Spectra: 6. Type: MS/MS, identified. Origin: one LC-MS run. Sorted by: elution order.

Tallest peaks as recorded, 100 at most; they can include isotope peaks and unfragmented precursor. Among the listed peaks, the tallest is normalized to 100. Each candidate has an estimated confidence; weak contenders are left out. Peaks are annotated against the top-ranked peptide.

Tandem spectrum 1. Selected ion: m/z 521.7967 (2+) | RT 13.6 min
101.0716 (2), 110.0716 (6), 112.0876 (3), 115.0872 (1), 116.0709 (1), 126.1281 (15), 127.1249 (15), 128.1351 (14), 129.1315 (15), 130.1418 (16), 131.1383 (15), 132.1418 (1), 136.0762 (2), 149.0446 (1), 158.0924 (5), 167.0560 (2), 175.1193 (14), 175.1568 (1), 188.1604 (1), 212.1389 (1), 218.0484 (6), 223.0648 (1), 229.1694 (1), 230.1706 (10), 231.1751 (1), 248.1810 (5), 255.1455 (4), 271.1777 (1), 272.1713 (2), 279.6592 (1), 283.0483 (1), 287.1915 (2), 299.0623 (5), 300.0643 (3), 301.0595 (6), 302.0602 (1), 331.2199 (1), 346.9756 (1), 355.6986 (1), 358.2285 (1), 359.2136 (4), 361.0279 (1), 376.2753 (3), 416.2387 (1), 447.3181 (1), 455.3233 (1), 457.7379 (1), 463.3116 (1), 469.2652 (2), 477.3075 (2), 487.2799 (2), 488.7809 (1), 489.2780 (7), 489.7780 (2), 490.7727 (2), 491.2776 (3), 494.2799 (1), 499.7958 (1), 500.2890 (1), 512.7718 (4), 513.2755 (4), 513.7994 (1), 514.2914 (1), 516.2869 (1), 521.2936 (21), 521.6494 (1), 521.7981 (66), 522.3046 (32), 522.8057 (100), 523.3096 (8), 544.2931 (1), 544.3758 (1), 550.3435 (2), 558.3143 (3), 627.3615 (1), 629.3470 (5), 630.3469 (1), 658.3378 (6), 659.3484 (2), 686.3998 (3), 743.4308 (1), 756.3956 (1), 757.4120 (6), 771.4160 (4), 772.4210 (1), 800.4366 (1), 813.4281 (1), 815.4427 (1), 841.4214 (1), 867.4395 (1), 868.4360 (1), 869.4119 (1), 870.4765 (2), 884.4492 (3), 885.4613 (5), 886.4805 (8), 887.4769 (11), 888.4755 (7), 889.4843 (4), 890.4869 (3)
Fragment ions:
ion	m/z
y1+	175.12
y2+	272.17
y5+	627.36
y6+	756.40
b1+	287.19
b2+	416.24
b3+	544.29
b4+	658.34
b5+	771.42
y1-NH3+	158.09
y2-NH3+	255.15
parent++	521.80
imm(Q)	101.07
imm(R-NH3)	112.09
whole tag	230.17
reporter ion	126.13
reporter ion	127.12
reporter ion	128.14
reporter ion	129.13
reporter ion	130.14
reporter ion	131.14
reporter ion isotope	132.14
whole tag isotope	231.18
parent++ isotope	522.30
b5+ isotope	772.42
Best hit: [TMT6plex]-GEQNIPR [very strong, 99%]
Elemental formula: C41[13C]4H76N13[15N]O14
Organism: Rattus norvegicus
Observed mass: 1041.579 Da

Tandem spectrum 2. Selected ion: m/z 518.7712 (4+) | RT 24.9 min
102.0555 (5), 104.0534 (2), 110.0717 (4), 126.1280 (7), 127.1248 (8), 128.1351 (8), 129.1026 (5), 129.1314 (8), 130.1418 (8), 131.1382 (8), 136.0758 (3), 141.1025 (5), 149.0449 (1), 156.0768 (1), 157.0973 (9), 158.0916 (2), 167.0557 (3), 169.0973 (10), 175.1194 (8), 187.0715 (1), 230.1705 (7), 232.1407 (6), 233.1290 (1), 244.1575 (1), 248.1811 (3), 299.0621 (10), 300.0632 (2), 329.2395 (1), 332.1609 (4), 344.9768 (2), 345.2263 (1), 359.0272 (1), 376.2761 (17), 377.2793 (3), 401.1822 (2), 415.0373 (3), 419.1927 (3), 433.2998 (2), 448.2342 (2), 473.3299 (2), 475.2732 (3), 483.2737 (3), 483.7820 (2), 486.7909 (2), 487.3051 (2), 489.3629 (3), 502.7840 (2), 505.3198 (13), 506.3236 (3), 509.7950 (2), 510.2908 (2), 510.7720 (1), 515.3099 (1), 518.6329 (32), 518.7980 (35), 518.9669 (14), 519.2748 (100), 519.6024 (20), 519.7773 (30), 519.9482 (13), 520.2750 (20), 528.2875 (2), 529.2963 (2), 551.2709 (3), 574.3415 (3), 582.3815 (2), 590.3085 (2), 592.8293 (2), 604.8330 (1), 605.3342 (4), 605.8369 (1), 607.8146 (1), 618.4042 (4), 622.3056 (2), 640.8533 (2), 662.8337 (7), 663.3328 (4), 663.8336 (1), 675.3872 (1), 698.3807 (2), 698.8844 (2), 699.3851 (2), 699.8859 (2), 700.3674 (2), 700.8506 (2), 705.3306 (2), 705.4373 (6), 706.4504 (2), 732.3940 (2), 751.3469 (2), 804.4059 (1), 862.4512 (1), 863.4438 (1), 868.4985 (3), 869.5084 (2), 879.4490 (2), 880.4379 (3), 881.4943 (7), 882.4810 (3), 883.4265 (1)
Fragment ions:
ion	m/z
y1+	376.28
y2+	505.32
y7+	862.45
b3+	475.27
b4+	574.34
b5+	675.39
y2-H2O+	487.31
y2-H2O++	244.16
imm(E)	102.06
imm(M)	104.05
whole tag	230.17
reporter ion	126.13
reporter ion	127.12
reporter ion	128.14
reporter ion	129.13
reporter ion	130.14
reporter ion	131.14
y1+ isotope	377.28
y2+ isotope	506.32
Best hit: [TMT6plex]-SASVTTTTMTGGGGEEK[TMT6plex] [very strong, 99%]
Elemental formula: C79[13C]8H148N20[15N]2O33S
Organism: Rattus norvegicus
Observed mass: 2071.056 Da

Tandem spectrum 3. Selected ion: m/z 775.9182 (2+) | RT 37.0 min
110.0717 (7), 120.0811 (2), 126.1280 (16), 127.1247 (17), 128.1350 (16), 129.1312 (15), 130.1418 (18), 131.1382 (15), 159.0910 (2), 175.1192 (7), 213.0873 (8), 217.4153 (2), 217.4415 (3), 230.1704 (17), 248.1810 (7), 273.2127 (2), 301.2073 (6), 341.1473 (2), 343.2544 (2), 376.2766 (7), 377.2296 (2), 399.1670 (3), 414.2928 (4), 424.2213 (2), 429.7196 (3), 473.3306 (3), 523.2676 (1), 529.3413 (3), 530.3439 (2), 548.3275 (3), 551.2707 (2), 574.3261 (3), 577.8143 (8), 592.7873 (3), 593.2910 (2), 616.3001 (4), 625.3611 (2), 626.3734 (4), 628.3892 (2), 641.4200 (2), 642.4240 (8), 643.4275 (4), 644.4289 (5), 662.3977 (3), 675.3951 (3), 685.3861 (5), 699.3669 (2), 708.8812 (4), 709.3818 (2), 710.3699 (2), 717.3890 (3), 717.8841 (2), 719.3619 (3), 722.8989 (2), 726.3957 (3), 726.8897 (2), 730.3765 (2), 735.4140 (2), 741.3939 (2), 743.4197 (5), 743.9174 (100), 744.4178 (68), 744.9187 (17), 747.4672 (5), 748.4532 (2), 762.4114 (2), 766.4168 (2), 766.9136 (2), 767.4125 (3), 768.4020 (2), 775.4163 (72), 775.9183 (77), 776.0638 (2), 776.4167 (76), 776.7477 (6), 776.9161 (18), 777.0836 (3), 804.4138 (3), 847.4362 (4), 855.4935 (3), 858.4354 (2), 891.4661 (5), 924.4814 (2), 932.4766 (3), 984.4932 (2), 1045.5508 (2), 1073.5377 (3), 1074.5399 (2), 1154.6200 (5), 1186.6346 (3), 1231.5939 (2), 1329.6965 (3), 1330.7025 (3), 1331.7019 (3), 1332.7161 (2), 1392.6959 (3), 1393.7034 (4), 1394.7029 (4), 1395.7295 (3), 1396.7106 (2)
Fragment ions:
ion	m/z
y1+	175.12
b1+	301.21
b2+	414.29
b3+	574.33
b5+	804.41
b7+	932.48
b8+	1045.55
y8-H2O+	858.44
y10-CH4SO+	1073.54
y11-CH4SO+	1186.63
a1+	273.21
a5+	776.42
parent-CH4SO++	743.92
parent-H2O++	766.91
parent-NH3++	767.41
parent++	775.92
whole tag	230.17
reporter ion	126.13
reporter ion	127.12
reporter ion	128.14
reporter ion	129.13
reporter ion	130.14
reporter ion	131.14
parent-CH4SO++ isotope	744.42
parent-CH4SO++ 2nd isotope	744.92
y10-CH4SO+ isotope	1074.54
Best hit: [TMT6plex]-AIC[Carbamidomethyl]TEAGLM[Oxidation]ALR [strong, 90%]
Elemental formula: C62[13C]4H116N17[15N]O20S2
Organism: Rattus norvegicus
Observed mass: 1549.822 Da

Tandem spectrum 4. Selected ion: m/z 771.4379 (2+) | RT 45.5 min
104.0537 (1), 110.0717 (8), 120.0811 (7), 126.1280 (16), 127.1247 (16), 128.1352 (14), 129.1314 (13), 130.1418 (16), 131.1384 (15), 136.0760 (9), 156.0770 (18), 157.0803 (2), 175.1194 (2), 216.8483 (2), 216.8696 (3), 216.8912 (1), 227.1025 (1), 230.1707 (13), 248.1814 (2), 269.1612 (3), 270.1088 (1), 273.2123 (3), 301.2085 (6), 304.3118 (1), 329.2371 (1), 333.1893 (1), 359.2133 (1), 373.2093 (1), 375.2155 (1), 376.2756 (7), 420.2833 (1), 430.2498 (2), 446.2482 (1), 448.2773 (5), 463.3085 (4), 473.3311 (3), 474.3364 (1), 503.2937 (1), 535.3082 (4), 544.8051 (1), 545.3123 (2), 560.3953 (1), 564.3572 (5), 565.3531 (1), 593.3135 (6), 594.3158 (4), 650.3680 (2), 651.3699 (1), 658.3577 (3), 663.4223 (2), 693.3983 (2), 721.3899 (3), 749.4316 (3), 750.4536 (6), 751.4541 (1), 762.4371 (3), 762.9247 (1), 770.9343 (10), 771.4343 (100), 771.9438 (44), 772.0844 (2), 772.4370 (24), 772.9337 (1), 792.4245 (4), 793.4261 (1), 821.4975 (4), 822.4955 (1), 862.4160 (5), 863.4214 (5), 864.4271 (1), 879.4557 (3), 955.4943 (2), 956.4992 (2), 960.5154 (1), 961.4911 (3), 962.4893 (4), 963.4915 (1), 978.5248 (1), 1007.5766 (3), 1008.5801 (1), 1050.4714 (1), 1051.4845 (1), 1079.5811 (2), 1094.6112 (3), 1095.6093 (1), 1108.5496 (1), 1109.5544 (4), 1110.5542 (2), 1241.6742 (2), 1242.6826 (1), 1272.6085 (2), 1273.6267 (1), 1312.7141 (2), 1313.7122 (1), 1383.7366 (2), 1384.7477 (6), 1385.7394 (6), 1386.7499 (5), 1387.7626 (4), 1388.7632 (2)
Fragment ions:
ion	m/z
y1+	376.28
y2+	463.31
y3+	564.36
y4+	663.42
y5+	750.45
y6+	821.50
y7+	1007.58
y8+	1094.61
y9+	1241.67
b1+	301.21
b2+	448.28
b3+	535.31
b4+	721.39
b5+	792.42
b6+	879.46
b7+	978.52
b8+	1079.58
b7-H2O+	960.52
a1+	273.21
a2+	420.28
a4+	693.40
parent-H2O++	762.44
parent-NH3++	762.92
imm(F)	120.08
whole tag	230.17
reporter ion	126.13
reporter ion	127.12
reporter ion	128.14
reporter ion	129.13
reporter ion	130.14
reporter ion	131.14
y5+ isotope	751.45
b5+ isotope	793.43
y6+ isotope	822.50
y7+ isotope	1008.58
y8+ isotope	1095.61
y9+ isotope	1242.68
Best hit: [TMT6plex]-AFSWASVTSK[TMT6plex] [strong, 90%]
Elemental formula: C66[13C]8H114N14[15N]2O19
Organism: Rattus norvegicus
Observed mass: 1540.861 Da

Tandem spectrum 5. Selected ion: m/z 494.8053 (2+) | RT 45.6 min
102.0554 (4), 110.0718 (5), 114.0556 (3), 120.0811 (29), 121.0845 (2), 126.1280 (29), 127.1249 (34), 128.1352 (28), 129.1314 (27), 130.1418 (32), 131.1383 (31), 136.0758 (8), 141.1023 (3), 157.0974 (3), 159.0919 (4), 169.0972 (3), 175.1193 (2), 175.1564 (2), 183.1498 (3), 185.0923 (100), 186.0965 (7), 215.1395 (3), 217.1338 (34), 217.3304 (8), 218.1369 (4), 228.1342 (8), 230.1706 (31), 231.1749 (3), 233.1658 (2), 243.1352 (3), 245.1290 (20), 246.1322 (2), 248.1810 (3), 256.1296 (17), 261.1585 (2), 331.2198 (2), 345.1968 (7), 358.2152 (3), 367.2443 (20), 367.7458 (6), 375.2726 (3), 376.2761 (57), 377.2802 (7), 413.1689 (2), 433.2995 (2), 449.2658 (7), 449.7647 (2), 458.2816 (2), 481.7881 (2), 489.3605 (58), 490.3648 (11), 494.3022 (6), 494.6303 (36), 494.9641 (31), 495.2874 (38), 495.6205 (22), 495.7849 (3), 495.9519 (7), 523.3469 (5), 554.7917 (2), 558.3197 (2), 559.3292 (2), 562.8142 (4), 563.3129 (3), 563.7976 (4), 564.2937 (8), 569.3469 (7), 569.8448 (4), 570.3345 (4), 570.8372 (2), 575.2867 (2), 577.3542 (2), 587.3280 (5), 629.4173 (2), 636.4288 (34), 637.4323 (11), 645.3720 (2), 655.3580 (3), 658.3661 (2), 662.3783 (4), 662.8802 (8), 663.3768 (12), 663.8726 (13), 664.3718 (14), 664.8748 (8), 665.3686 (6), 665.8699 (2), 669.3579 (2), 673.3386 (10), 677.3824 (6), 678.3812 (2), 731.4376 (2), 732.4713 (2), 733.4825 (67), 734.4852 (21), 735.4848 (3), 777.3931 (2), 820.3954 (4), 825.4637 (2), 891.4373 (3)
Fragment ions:
ion	m/z
y1+	376.28
y2+	489.36
y3+	636.43
y4+	733.48
y4++	367.24
b1+	114.06
b2+	185.09
b3+	256.13
a2+	157.10
a3+	228.13
internal-AP-CO	141.10
internal-AP	169.10
internal-PF-CO	217.13
internal-FL-CO	233.17
internal-PF	245.13
internal-FL	261.16
internal-PFL	358.22
imm(F)	120.08
whole tag	230.17
reporter ion	126.13
reporter ion	127.12
reporter ion	128.14
reporter ion	129.13
reporter ion	130.14
reporter ion	131.14
imm(F) isotope	121.08
b2+ isotope	186.10
internal-PF-CO isotope	218.14
whole tag isotope	231.17
internal-PF isotope	246.13
y4++ isotope	367.75
y1+ isotope	377.28
y2+ isotope	490.36
y3+ isotope	637.43
y4+ isotope	734.49
y4+ 2nd isotope	735.48
Best hit: [Acetyl]-AAAPFLK[TMT6plex] [very strong, 99%]
Elemental formula: C45[13C]4H78N9[15N]O11
Organism: Rattus norvegicus
Observed mass: 987.596 Da

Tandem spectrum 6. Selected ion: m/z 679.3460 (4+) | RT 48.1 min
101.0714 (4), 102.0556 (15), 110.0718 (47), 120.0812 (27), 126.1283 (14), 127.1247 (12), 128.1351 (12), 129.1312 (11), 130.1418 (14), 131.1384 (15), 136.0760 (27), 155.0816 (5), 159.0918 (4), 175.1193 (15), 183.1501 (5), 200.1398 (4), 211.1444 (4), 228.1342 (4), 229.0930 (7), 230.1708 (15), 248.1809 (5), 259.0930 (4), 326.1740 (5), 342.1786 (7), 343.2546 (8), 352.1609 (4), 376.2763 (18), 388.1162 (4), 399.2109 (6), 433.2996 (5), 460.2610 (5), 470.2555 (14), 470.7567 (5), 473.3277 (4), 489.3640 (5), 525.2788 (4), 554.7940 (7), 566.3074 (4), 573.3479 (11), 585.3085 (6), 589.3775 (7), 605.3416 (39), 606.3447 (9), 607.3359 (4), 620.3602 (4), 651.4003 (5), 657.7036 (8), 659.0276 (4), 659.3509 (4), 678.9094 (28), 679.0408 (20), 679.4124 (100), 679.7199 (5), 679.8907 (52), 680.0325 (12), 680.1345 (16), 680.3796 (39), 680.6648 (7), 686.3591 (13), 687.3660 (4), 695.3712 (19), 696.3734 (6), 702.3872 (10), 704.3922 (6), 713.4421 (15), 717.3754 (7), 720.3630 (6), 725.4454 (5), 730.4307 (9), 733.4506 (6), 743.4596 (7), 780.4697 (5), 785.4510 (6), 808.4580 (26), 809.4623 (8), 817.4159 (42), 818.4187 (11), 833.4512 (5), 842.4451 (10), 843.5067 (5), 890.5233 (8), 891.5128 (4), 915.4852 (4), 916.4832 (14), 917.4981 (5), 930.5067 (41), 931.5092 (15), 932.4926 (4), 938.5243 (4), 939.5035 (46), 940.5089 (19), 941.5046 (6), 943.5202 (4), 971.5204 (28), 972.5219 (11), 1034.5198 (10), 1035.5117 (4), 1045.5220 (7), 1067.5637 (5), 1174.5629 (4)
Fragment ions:
ion	m/z
y1+	175.12
y3+	399.21
y5+	585.31
y6+	686.36
y8+	842.45
y9+	939.50
y9++	470.26
b2+	460.26
b3+	573.35
b4+	702.39
b5+	817.42
b6+	916.48
b7+	1045.52
b8+	1174.56
internal-LNN	342.18
imm(E)	102.06
imm(H)	110.07
whole tag	230.17
reporter ion	126.13
reporter ion	127.12
reporter ion	128.14
reporter ion	129.13
reporter ion	130.14
reporter ion	131.14
y9++ isotope	470.76
y6+ isotope	687.37
b5+ isotope	818.42
y9+ isotope	940.51
y9+ 2nd isotope	941.50
Best hit: [TMT6plex]-ETIEDVEEM[Oxidation]LNNLPGVTSVHSR [very strong, 99%]
Elemental formula: C111[13C]4H189N30[15N]O42S
Organism: Rattus norvegicus
Observed mass: 2713.355 Da

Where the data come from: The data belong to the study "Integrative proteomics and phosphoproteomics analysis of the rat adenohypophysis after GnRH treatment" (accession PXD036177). Sample organism: Rattus norvegicus. Digestion: trypsin. Instrument used: Q Exactive HF. Fragmentation used: HCD.